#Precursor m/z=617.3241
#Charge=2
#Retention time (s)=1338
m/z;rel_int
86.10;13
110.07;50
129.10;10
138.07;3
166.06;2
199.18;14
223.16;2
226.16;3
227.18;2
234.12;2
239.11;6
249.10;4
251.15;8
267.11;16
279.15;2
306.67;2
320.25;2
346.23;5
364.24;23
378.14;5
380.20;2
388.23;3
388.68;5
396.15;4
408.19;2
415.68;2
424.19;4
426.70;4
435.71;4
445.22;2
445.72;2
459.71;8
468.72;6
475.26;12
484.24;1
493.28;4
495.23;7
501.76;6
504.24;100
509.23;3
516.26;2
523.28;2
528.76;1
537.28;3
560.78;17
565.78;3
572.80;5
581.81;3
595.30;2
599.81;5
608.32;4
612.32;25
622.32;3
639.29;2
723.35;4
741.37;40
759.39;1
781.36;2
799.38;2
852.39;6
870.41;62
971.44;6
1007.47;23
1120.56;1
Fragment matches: y9²⁺ (504.24) | y8 (870.41) | H immonium (110.07) | y7 (741.37) | y6 (612.32) | b3 (364.24) | y9 (1007.47) | y10²⁺ (560.78) | internal-HE (267.11) | a2 (199.18) | L/I immonium (86.10) | y5 (475.26) | internal-LH (251.15) | y9-H2O²⁺ (495.23) | internal-HE-CO (239.11) | y8-H2O (852.39) | b8²⁺ (501.76) | internal-HEE-H2O (378.14) | b3-H2O (346.23) | b10²⁺ (572.80) | b4 (493.28) | internal-HEE (396.15) | y8-H2O²⁺ (426.70) | y7-H2O (723.35) | internal-HE-H2O (249.10) | p-H2O²⁺ (608.32) | y8²⁺ (435.71) | b5 (622.32) | b9²⁺ (537.28) | internal-LHEE (509.23) | y4 (388.23) | internal-LH-CO (223.16) | b2 (227.18) | y6²⁺ (306.67) | b6²⁺ (380.20) | y6-NH3 (595.30) | y10 (1120.56) | b9-NH3²⁺ (528.76) | b6 (759.39)
Best candidate: LLHEEHSRAAA
Assignment confidence: firm
Mods: none
Elemental formula: C52H84N18O17
Monoisotopic mass: 1232.6262 Da
Mass error: +6.0 ppm
Source protein: Collagen alpha-1(IV) chain (COL4A1, P02462)
Position in protein: 17-27
Neutral mass: 1232.634 Da
Order taken from the database: none

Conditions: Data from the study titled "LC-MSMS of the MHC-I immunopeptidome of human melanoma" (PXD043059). The sample derives from Homo sapiens. The sample: extract: MHC class I immunoprecipitated peptides. The peptides were analyzed without enzymatic digestion. Analysis was carried out on orbitrap.